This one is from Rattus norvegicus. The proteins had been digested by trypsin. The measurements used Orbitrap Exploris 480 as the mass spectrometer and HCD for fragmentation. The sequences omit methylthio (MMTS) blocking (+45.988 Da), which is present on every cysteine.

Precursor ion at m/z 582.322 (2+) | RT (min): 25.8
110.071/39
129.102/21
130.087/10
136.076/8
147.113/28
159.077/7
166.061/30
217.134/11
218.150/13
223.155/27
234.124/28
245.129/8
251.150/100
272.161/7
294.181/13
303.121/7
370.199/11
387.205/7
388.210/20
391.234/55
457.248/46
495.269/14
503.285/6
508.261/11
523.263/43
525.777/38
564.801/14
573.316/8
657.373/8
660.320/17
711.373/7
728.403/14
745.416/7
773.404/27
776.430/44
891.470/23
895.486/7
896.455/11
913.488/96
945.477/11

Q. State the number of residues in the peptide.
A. 10 residues.

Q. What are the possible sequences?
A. LHHGTNIPFK
Confidence in the match: near certain

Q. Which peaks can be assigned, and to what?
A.
mz,ion
147.113,y1
294.181,y2
391.234,y3
776.430,y7
913.488,y8
457.248,y8^2
525.777,y9^2
251.150,b2
388.210,b3
660.320,b6
773.404,b7
387.205,b7^2
129.102,y1-18
130.087,y1-17
895.486,y8-18
896.455,y8-17
370.199,b3-18
223.155,a2
573.316,parent-18^2
159.077,int(GT)
217.134,int(PF-28)
245.129,int(PF)
110.071,imm(H)

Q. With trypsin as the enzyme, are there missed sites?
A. It has none.